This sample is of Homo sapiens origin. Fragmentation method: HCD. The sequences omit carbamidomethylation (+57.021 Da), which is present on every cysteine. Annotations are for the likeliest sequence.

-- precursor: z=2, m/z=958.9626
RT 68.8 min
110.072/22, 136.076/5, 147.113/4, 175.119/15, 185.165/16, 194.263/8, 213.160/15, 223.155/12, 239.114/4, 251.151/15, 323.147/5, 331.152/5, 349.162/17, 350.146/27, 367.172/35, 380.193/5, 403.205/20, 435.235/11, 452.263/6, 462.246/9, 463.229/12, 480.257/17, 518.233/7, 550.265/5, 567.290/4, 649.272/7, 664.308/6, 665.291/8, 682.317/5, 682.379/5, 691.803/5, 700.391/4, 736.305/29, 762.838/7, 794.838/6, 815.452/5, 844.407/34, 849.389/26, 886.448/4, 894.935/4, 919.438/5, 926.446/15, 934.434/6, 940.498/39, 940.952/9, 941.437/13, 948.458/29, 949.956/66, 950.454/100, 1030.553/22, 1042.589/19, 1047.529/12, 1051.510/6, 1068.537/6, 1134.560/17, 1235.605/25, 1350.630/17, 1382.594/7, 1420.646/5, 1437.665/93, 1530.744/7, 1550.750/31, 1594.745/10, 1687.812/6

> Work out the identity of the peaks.
175.12: y1, 403.21: y3, 518.23: y4, 649.27: y5, 736.31: y6, 849.39: y7, 948.46: y8, 1047.53: y9, 1134.56: y10, 1235.61: y11, 1350.63: y12, 1437.67: y13, 1550.75: y14, 1687.81: y15, 844.41: y15^2+, 894.94: y16^2+, 367.17: b3, 480.26: b4, 567.29: b5, 682.32: b6, 1068.54: b10, 1420.65: y13-17, 349.16: b3-18, 350.15: b3-17, 462.25: b4-18, 463.23: b4-17, 550.27: b5-17, 664.31: b6-18, 665.29: b6-17, 1051.51: b10-17, 452.26: a4, 949.96: prec-18^2+, 950.45: prec-17^2+, 185.17: internal-VL-28, 213.16: internal-VL, 223.16: internal-HI-28, 239.11: internal-TH, 251.15: internal-HI, 110.07: immonium H

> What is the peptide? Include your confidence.
QTHISDTSVVLSMDNNR
Probability correct: 99%